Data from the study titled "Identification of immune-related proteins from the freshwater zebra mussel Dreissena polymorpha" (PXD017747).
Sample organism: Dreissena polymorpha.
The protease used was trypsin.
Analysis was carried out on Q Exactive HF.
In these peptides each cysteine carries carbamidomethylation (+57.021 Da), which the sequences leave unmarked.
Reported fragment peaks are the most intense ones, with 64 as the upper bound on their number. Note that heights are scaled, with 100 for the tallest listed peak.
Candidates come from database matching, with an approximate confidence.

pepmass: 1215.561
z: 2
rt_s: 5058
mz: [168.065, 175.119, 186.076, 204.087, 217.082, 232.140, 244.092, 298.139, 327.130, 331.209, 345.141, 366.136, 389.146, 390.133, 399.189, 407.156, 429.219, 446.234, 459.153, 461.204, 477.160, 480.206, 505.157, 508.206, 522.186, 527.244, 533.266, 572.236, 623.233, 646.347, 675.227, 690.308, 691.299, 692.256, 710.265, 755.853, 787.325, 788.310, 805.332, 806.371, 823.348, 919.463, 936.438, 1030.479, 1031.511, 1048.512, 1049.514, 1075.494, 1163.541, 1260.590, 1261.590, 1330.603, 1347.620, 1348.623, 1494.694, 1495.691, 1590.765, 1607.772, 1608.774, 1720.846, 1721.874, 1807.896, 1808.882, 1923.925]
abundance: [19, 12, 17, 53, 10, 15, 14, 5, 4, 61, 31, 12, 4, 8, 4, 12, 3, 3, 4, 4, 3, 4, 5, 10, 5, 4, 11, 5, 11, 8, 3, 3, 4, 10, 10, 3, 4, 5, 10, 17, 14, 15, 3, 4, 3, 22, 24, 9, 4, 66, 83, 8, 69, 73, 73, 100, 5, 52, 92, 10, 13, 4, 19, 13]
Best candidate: TDQYDSIIFSPDEICLSDVGR [0.99]
Elemental formula: C104H160N26O39S
Theoretical neutral mass: 2429.1057 Da
Explained intensity: 81%
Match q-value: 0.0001
Protein's organism: Dreissena polymorpha
Order taken from the database: T1-D2
Peak identities:
175.119	y1
217.082	b2
232.140	y2
244.092	internal-DQ
327.130	b3-H2O
331.209	y3
345.141	b3
407.156	internal-DQY
446.234	y4
480.206	a4
508.206	b4
522.186	internal-DQYD
533.266	y5
623.233	b5
646.347	y6
692.256	b6-H2O
710.265	b6
805.332	b7-H2O
806.371	y7
823.348	b7
919.463	y8
936.438	b8
1048.512	y9
1049.514	y9 iso1
1163.541	y10
1260.590	y11
1261.590	y11 iso1
1330.603	y12-NH3
1347.620	y12
1348.623	y12 iso1
1494.694	y13
1495.691	y13 iso1
1590.765	y14-NH3
1607.772	y14
1608.774	y14 iso1
1720.846	y15
1807.896	y16